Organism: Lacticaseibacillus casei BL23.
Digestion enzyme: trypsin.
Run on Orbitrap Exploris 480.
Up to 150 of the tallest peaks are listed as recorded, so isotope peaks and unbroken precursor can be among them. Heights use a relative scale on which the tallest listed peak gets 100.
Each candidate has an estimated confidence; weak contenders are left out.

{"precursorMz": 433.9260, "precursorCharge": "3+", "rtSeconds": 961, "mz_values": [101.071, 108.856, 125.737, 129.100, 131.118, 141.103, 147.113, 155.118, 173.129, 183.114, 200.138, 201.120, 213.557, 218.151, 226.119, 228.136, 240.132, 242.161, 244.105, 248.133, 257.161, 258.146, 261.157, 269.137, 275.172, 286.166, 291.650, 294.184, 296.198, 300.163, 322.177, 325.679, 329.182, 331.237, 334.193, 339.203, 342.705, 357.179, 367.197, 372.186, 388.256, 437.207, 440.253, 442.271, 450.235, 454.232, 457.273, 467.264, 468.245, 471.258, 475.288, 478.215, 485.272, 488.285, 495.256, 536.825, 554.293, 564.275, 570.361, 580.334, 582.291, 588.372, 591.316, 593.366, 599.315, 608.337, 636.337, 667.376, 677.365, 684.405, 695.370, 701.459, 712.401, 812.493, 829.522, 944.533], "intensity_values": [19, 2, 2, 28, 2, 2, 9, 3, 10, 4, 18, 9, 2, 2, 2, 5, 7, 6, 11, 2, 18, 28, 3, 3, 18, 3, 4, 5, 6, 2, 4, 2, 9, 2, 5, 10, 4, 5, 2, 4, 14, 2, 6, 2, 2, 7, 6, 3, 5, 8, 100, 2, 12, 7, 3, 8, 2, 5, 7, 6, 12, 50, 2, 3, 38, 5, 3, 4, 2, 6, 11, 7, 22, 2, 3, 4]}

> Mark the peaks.
147.113: y1 +K
275.172: y2 +Q
388.256: y3 +L
475.288: y4 +S
588.372: y5 +I
701.459: y6 +L
829.522: y7 +Q
944.533: y8 +D
536.825: y9^2+ +K
593.366: y10^2+ +L
228.136: b2 +NL
471.258: b4 +KD
599.315: b5 +Q
300.163: b5^2+
712.401: b6 +L
257.161: y2-18
258.146: y2-17
457.273: y4-18
570.361: y5-18
812.493: y7-17
339.203: b3-17
454.232: b4-17
582.291: b5-17
291.650: b5-17^2+
695.370: b6-17
200.138: a2
684.405: a6
329.182: int SLQ
357.179: int DQL
372.186: int KDQ
485.272: int LKDQ
101.071: immonium Q

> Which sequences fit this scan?
NLKDQLISLQK
Confidence: 0.99
Not ruled out: none in contention

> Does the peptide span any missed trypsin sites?
The peptide has 1, after K3.